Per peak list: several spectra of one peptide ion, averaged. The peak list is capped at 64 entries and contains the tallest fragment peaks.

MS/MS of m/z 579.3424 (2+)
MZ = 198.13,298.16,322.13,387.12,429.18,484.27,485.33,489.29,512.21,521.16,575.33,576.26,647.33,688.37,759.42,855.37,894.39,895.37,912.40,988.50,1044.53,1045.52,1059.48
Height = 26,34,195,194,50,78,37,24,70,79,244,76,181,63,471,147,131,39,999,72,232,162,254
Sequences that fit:
1. LGDLLASDILK [90%]
Modified residues: none; Molecular formula: C52H92N12O17; Calculated monoisotopic mass: 1156.6703 Da; Explained intensity: 38%
Peaks accounted for:
y7+: 759.42
y5+: 575.33
y10+: 1044.53
y10+ isotope: 1045.52
y8-NH3+: 855.37
a5+: 484.27
y5+ isotope: 576.26
b5+: 512.21

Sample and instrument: The sample material stems from Zea mays. MS/MS fragmentation: HCD. The fragment scans are low resolution (about ±0.5 m/z).